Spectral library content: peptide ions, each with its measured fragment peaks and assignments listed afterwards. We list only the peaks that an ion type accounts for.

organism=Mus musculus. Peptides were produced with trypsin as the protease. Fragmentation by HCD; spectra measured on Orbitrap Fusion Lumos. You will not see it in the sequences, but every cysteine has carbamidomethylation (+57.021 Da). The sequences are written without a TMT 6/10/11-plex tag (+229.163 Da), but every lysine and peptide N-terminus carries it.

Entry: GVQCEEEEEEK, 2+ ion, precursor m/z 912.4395
```text
230.170  100 <intact tag>
259.092  5 <internal-EE>
259.197  8 <a1>
287.192  40 <b1>
358.266  43 <a2>
376.276  50 <y1>
386.260  42 <b2>
419.123  3 <internal-CEE>
486.324  13 <a3>
487.308  6 <y2-H2O>
505.319  26 <y2>
514.319  35 <b3>
616.351  4 <y3-H2O>
634.361  29 <y3>
646.355  18 <a4>
674.350  20 <b4>
745.394  6 <y4-H2O>
763.404  22 <y4>
775.397  16 <a5>
803.393  31 <b5>
874.435  6 <y5-H2O>
892.446  23 <y5>
903.436  22 <prec-H2O++>
932.434  39 <b6>
1003.478  10 <y6-H2O>
1021.488  22 <y6>
1033.482  12 <a7>
1061.477  40 <b7>
1132.520  7 <y7-H2O>
1150.533  21 <y7>
1162.525  12 <a8>
1190.520  45 <b8>
1291.568  14 <a9>
1292.547  4 <y8-H2O>
1293.537  4 <y8-NH3>
1310.561  34 <y8>
1319.562  38 <b9>
1420.610  16 <y9-H2O>
1438.620  20 <y9>
1448.605  33 <b10>
1537.688  9 <y10>
```
Confidence: 99%

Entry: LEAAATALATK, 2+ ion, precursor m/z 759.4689
```text
230.170  100 <intact tag>
315.167  2 <internal-AAAT>
315.260  27 <a1>
343.255  35 <b1>
376.276  38 <y1>
444.302  17 <a2>
459.313  3 <y2-H2O>
472.297  65 <b2>
477.324  45 <y2>
515.340  11 <a3>
543.335  49 <b3>
548.361  43 <y3>
586.377  12 <a4>
614.372  64 <b4>
657.414  7 <a5>
661.445  35 <y4>
685.409  54 <b5>
732.482  28 <y5>
750.464  17 <prec-H2O++>
768.446  15 <b6-H2O>
786.456  47 <b6>
815.520  2 <y6-H2O>
829.498  6 <a7>
833.530  34 <y6>
839.483  30 <b7-H2O>
857.493  53 <b7>
904.567  32 <y7>
942.582  5 <a8>
970.577  48 <b8>
975.604  27 <y8>
1023.606  2 <b9-H2O>
1041.614  31 <b9>
1046.641  29 <y9>
1124.653  2 <b10-H2O>
1142.661  8 <b10>
1157.673  5 <y10-H2O>
1175.684  31 <y10>
```
Confidence: 99%

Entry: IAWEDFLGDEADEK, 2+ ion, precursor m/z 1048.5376
```text
120.081  20 <imm F>
159.092  7 <imm W>
230.170  100 <intact tag>
315.260  21 <a1>
343.254  19 <b1>
376.276  71 <y1>
414.292  29 <b2>
505.319  36 <y2>
600.370  11 <b3>
620.346  9 <y3>
691.383  8 <y4>
729.415  8 <b4>
820.427  14 <y5>
844.441  47 <b5>
991.510  18 <b6>
992.475  28 <y7>
1104.600  14 <b7>
1105.561  9 <y8>
1252.632  16 <y9>
1276.644  12 <b9>
1367.658  10 <y10>
1496.692  9 <y11>
1591.755  9 <b12>
1753.808  10 <y13>
```
Confidence: 99%

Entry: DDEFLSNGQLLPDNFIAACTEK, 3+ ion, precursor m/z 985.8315
```text
120.081  5 <imm F>
172.072  4 <internal-NG>
186.087  5 <internal-GQ>
202.082  5 <internal-SN>
213.087  11 <internal-PD>
230.170  20 <intact tag>
259.104  11 <internal-SNG>
300.131  5 <internal-NGQ>
327.130  31 <internal-PDN>
345.198  5 <b1>
376.276  27 <y1>
460.225  23 <b2>
474.199  28 <internal-PDNF>
505.319  17 <y2>
561.272  6 <a3>
587.283  8 <internal-PDNFI>
589.267  40 <b3>
606.367  26 <y3>
658.320  4 <internal-PDNFIA>
708.341  16 <a4>
718.325  4 <b4-H2O>
736.336  100 <b4>
766.397  41 <y4>
821.425  16 <a5>
831.409  4 <b5-H2O>
837.435  55 <y5>
849.420  100 <b5>
908.471  84 <y6>
918.442  20 <b6-H2O>
936.452  32 <b6>
1021.556  28 <y7>
1032.484  5 <b7-H2O>
1050.495  17 <b7>
1107.517  23 <b8>
1168.624  7 <y8>
1207.580  14 <a9>
1218.552  9 <b9-NH3>
1235.575  53 <b9>
1282.668  7 <y9>
1320.664  5 <a10>
1331.636  5 <b10-NH3>
1348.659  25 <b10>
1444.720  4 <b11-NH3>
1461.743  14 <b11>
1477.727  4 <y11-NH3>
1494.747  38 <y11>
```
Confidence: 99%

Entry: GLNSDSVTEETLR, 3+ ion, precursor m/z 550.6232
```text
158.092  5 <y1-NH3>
175.119  19 <y1>
187.144  4 <internal-TL-CO>
203.066  3 <internal-SD>
203.103  8 <internal-TE-CO>
213.087  4 <internal-TE-H2O>
215.139  3 <internal-TL>
230.170  4 <intact tag>
231.098  10 <internal-TE>
271.177  6 <y2-NH3>
287.192  12 <b1>
288.203  6 <y2>
342.130  4 <internal-TEE-H2O>
360.140  5 <internal-TEE>
372.225  4 <y3-NH3>
372.281  8 <a2>
389.251  17 <y3>
400.276  32 <b2>
461.188  3 <internal-TEET>
486.324  4 <a3>
500.283  6 <y4-H2O>
501.267  3 <y4-NH3>
514.319  42 <b3>
518.293  37 <y4>
573.356  7 <a4>
583.340  11 <b4-H2O>
601.351  18 <b4>
629.325  7 <y5-H2O>
647.336  36 <y5>
698.367  3 <b5-H2O>
699.352  6 <b5-NH3>
716.378  81 <b5>
730.372  5 <y6-H2O>
748.383  100 <y6>
775.415  13 <a6>
785.399  50 <b6-H2O>
803.410  49 <b6>
847.452  13 <y7>
874.482  6 <a7>
884.467  2 <b7-H2O>
902.477  6 <b7>
916.473  2 <y8-H2O>
934.483  14 <y8>
985.514  2 <b8-H2O>
```
Confidence: 99%